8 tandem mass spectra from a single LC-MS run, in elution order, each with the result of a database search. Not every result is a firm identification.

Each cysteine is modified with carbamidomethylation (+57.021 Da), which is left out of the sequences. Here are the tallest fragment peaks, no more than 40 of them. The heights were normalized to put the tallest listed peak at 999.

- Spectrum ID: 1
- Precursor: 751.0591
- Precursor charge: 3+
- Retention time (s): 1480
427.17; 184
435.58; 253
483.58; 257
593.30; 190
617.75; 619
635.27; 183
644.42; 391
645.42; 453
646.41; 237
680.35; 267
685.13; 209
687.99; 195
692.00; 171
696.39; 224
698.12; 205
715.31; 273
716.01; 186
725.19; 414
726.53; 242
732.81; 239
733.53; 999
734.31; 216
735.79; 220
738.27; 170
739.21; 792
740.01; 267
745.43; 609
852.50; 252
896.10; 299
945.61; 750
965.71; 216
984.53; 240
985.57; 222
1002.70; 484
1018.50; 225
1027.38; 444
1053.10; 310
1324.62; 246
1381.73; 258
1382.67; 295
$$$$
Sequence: VVSDRPVVLTNSGGHGGWANTK
How sure: 0.99
Not ruled out: none in contention
Mass error: +2.2 ppm; Backbone bonds with an ion: 12 of 21
Matched peaks: y7 733.53, y10 984.53, y12²⁺ 593.30, y18³⁺ 617.75, y20²⁺ 1027.38, y20³⁺ 685.13, b8 852.50, b9 965.71, b9²⁺ 483.58, b13 1324.62, b14 1381.73, b19²⁺ 945.61, b20²⁺ 1002.70, b21²⁺ 1053.10, y7-H2O 715.31, y14-NH3 1382.67, precursor-H2O³⁺ 745.43

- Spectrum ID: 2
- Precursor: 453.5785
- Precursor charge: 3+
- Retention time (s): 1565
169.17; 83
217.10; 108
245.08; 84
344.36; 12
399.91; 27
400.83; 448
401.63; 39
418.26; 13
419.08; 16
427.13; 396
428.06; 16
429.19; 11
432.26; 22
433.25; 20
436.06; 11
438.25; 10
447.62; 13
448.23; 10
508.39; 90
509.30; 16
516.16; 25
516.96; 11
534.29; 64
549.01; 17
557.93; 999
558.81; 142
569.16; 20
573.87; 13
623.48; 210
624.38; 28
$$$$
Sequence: IMVTLLHEM[Oxidation]QK
How sure: 0.80
Not ruled out: none of these, 0.20
Matched peaks: y6²⁺ 400.83, y8²⁺ 508.39, y9²⁺ 557.93, y10²⁺ 623.48, b2 245.08, a2 217.10

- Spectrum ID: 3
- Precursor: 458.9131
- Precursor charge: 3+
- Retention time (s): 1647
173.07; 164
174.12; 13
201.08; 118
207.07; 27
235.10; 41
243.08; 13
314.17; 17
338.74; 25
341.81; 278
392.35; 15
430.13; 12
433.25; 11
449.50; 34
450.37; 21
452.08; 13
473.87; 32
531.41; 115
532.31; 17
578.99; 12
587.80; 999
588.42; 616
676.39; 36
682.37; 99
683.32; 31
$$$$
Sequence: SILDSINKAEER
How sure: 0.90
Not ruled out: none in contention
Mass error: +1.8 ppm; Backbone bonds with an ion: 3 of 11
Matched peaks: y8²⁺ 473.87, y9²⁺ 531.41, y10²⁺ 587.80, b2 201.08, a2 173.07

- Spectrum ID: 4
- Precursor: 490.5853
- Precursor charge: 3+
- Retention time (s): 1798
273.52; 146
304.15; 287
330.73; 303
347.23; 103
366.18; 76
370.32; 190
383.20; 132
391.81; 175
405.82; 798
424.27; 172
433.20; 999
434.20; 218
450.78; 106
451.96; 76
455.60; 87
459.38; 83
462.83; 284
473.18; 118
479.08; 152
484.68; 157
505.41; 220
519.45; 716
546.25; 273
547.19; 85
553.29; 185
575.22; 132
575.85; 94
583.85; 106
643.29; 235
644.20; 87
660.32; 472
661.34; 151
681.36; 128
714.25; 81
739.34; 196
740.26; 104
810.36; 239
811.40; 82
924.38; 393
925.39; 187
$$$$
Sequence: VPAGVEWANIEER
How sure: 0.99
Not ruled out: none in contention
Mass error: +2.1 ppm; Backbone bonds with an ion: 7 of 12; Taxon: Eubacterium limosum
Matched peaks: y2 304.15, y3 433.20, y4 546.25, y5 660.32, y5²⁺ 330.73, y6²⁺ 366.18, y7²⁺ 459.38, b5 424.27, b6 553.29, b7 739.34, b7²⁺ 370.32, b8 810.36, b8²⁺ 405.82, b9 924.38, b9²⁺ 462.83, b10²⁺ 519.45, b11²⁺ 583.85, y5-NH3 643.29, precursor-H2O³⁺ 484.68, y3 M+1 434.20, y4 M+1 547.19, y5-NH3 M+1 644.20, y5 M+1 661.34, b7 M+1 740.26, b8 M+1 811.40, b9 M+1 925.39

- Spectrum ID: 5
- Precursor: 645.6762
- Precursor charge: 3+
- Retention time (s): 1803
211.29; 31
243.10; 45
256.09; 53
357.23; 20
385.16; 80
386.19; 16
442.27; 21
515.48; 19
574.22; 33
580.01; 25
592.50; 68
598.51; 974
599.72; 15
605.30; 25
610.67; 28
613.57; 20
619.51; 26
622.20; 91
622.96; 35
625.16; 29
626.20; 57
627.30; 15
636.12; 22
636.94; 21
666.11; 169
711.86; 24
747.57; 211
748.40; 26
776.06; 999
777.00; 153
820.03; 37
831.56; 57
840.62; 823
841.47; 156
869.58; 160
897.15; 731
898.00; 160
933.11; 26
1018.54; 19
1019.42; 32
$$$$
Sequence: AALEGYSVDDQVLADKLK
How sure: 0.90
Not ruled out: none in contention
Mass error: +3.7 ppm; Backbone bonds with an ion: 6 of 17; Taxon: Eubacterium limosum
Matched peaks: y5 574.22, y12²⁺ 666.11, y13²⁺ 747.57, y14²⁺ 776.06, y15²⁺ 840.62, y16²⁺ 897.15, y16³⁺ 598.51, b3 256.09, b4 385.16, b5 442.27, b6 605.30, y15-H2O²⁺ 831.56, a4 357.23, y11²⁺ or y17³⁺ 622.20, b4 M+1 386.19

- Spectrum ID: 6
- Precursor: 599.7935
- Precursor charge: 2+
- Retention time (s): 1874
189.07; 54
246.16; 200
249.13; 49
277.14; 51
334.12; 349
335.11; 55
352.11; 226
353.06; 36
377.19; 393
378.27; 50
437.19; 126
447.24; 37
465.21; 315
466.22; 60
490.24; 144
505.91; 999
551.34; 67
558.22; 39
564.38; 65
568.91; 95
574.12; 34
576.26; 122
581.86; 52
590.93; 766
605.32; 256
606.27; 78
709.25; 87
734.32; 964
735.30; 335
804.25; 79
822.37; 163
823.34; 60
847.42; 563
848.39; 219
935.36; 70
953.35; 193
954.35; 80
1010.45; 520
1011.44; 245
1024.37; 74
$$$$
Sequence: STYIEDIMAR
How sure: 0.99
Not ruled out: none in contention
Mass error: +2.1 ppm; Backbone bonds with an ion: 8 of 9; Taxon: Eubacterium limosum
Matched peaks: y2 246.16, y3 377.19, y4 490.24, y5 605.32, y6 734.32, y7 847.42, y8 1010.45, y8²⁺ 505.91, b2 189.07, b3 352.11, b4 465.21, b6 709.25, b7 822.37, b8 953.35, b9 1024.37, b3-H2O 334.12, b4-H2O 447.24, b5-H2O 576.26, b7-H2O 804.25, b8-H2O 935.36, a4 437.19, precursor-H2O²⁺ 590.93, b3 M+1 353.06, y3 M+1 378.27, b4 M+1 466.22, y5 M+1 606.27, y6 M+1 735.30, b7 M+1 823.34, y7 M+1 848.39, b8 M+1 954.35, y8 M+1 1011.44

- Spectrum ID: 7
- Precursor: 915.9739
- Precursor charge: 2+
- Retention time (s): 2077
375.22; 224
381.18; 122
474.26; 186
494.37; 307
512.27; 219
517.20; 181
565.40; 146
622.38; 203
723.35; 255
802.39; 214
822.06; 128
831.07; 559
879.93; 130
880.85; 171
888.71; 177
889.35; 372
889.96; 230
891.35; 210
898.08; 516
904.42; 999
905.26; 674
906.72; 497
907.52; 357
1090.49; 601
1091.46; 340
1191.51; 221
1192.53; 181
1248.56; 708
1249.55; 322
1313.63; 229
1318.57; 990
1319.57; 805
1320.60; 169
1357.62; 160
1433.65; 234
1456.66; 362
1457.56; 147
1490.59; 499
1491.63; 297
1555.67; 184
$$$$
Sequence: GLGIGGQGTGEPWFVVEK
How sure: 0.99
Not ruled out: none in contention
Mass error: +1.1 ppm; Backbone bonds with an ion: 11 of 17
Matched peaks: y3 375.22, y4 474.26, y7 904.42, y9 1090.49, y10 1191.51, y11 1248.56, y13 1433.65, y14 1490.59, y15²⁺ 802.39, y16²⁺ 831.07, b14 1357.62, b15 1456.66, b16 1555.67, y16-H2O²⁺ 822.06, b5-NH3 381.18, b7-H2O 565.40, b8-H2O 622.38, b9-H2O 723.35, precursor-H2O²⁺ 906.72, y7 M+1 905.26, y9 M+1 1091.46, y11 M+1 1249.55, b15 M+1 1457.56, y14 M+1 1491.63

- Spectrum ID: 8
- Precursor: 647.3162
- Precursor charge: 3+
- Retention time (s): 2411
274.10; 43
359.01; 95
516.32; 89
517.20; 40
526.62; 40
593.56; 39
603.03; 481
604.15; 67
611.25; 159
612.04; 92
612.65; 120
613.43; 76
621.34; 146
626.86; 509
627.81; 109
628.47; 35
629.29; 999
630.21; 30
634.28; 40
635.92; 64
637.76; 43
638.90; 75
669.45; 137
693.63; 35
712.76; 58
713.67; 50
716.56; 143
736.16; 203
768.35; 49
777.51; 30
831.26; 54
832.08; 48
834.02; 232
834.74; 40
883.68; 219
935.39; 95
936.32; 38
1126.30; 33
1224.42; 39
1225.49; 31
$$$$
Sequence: DYGDEGVPEYVISELVR
How sure: 0.90
Not ruled out: none in contention
Mass error: +2.9 ppm; Backbone bonds with an ion: 8 of 16
Matched peaks: y2 274.10, y4 516.32, y6 716.56, y6²⁺ 359.01, y10²⁺ 603.03, y15²⁺ 831.26, b7 736.16, b11 1224.42, b11²⁺ 612.65, b12²⁺ 669.45, b13²⁺ 712.76, b14²⁺ 777.51, b15²⁺ 834.02, b16²⁺ 883.68, b14-H2O²⁺ 768.35, y4 M+1 517.20, b11 M+1 1225.49

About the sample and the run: The sample under study is from Eubacterium limosum. Sample conditions: strain: ATCC 8486; genome: CP019962.1; material: cells; treatment: gamma-butyrobetaine as growth substrate; dose: 50 mM; medium: defined anaerobic low salt medium. Protein digestion was performed with trypsin. Note that the instrument was Orbitrap Fusion. Expect fragment mass errors of up to 0.5 m/z.